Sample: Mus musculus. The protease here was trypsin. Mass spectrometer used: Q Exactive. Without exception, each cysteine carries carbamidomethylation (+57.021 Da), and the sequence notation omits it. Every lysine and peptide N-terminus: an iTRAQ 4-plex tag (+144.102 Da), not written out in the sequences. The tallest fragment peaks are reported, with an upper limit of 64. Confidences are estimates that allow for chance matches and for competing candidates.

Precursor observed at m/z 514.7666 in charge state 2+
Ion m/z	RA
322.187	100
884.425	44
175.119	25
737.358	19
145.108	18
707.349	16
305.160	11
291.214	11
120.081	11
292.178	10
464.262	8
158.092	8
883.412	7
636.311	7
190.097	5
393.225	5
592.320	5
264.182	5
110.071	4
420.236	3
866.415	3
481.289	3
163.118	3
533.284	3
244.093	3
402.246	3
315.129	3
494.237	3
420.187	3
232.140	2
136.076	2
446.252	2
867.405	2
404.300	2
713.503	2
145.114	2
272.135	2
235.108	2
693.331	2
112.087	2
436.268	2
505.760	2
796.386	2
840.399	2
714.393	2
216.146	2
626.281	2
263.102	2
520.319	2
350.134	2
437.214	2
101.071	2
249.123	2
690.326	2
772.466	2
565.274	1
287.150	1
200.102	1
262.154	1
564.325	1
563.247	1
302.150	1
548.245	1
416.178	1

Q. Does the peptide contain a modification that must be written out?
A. No, there is none to report.

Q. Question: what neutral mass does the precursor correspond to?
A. The value is 1027.519 Da, the product of (m/z − 1.00728) and 2.

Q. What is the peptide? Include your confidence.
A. FTAQDFR, 99%

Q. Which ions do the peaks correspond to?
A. 101.071: imm(Q), 112.087: imm(R-NH3), 120.081: imm(F), 145.108: tag ion, 158.092: y1-NH3+, 175.119: y1+, 200.102: AQ internal, 235.108: DF-CO internal, 244.093: QD internal, 263.102: DF internal, 264.182: a1+, 292.178: b1+, 305.160: y2-NH3+, 315.129: AQD internal, 322.187: y2+, 393.225: b2+, 416.178: TAQD internal, 420.187: y3-NH3+, 436.268: a3+, 437.214: y3+, 446.252: b3-H2O+, 464.262: b3+, 505.760: p-H2O++, 548.245: y4-NH3+, 564.325: a4+, 565.274: y4+, 592.320: b4+, 636.311: y5+, 690.326: b5-NH3+, 707.349: b5+, 737.358: y6+